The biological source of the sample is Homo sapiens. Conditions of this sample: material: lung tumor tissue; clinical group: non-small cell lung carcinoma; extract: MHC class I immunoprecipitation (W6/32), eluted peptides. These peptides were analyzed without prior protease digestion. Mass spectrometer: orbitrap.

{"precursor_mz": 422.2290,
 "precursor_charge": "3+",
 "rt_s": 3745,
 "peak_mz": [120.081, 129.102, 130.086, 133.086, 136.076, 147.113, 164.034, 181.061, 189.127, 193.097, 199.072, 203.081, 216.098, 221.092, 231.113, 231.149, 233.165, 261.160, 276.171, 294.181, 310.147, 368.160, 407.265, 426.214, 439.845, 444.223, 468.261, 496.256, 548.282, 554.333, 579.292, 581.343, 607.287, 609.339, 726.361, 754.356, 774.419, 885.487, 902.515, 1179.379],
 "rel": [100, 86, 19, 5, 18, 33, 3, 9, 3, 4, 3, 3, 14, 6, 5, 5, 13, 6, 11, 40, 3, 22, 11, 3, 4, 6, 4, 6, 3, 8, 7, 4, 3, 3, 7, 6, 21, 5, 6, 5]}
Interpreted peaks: 147.113 (y1), 294.181 (y2), 407.265 (y3), 554.333 (y4), 774.419 (y6), 902.515 (y7), 216.098 (b2), 548.282 (b5), 129.102 (y1-H2O), 130.086 (y1-NH3), 276.171 (y2-H2O), 885.487 (y7-NH3), 199.072 (b2-NH3), 193.097 (internal GY-CO), 221.092 (internal GY), 233.165 (internal FI-CO), 261.160 (internal FI), 368.160 (internal GYF), 496.256 (internal FKGY), 120.081 (imm(F)), 136.076 (imm(Y))
Call: SQFKGYFIFK (0.99)
Monoisotopic mass: 1263.6652 Da; Explained intensity: 84%; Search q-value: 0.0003; Protein: Serine/threonine-protein phosphatase 4 regulatory subunit 2 (PPP4R2, Q9NY27); Location: 43-52; Taxon: Homo sapiens; Residues the ladder does not order: S1-Q2